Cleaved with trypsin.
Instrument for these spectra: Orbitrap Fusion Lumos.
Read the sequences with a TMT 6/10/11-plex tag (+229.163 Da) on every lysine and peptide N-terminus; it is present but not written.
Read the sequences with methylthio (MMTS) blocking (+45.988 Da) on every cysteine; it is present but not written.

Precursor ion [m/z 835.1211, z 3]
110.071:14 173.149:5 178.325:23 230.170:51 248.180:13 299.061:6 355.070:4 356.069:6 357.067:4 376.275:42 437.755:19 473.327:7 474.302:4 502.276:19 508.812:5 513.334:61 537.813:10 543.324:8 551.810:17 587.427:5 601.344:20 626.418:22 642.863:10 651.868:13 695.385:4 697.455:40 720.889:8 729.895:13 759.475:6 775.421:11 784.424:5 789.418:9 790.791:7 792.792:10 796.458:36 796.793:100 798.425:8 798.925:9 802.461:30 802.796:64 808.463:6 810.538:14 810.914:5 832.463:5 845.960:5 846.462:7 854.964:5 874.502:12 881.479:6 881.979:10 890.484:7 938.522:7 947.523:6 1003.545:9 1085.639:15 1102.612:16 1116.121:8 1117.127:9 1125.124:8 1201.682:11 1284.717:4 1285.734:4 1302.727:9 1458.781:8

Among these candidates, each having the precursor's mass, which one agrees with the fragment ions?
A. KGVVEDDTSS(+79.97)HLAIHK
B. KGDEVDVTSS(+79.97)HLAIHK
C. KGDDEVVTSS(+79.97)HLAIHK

KGDDEVVTSS(+79.97)HLAIHK, labeled C. b and y ion matches: 12 for A, 15 for B and 19 for C.

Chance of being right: 90%
Not ruled out: KGDDEVVTS(+79.97)SHLAIHK - 5%
Fragment annotation for the first candidate: 376.275 [y_1], 513.334 [y_2], 626.418 [y_3], 697.455 [y_4], 810.538 [y_5], 474.302 [y_6(2+)], 587.427 [b_1], 759.475 [b_3], 874.502 [b_4], 437.755 [b_4(2+)], 1003.545 [b_5], 502.276 [b_5(2+)], 1102.612 [b_6], 551.810 [b_6(2+)], 1201.682 [b_7], 601.344 [b_7(2+)], 1302.727 [b_8], 651.868 [b_8(2+)], 695.385 [b_9(2+)], 508.812 [y_7-98(2+)], 1284.717 [b_8-18], 642.863 [b_8-18(2+)], 1458.781 [b_10-98], 729.895 [b_10-98(2+)], 798.425 [b_11-98(2+)], 854.964 [b_12-98(2+)], 890.484 [b_13-98(2+)], 802.461 [prec-98(3+)], 110.071 [imm(H)], 230.170 [cleaved tag], 798.925 [b_11-98(2+) 13C], 802.796 [prec-98(3+) 13C]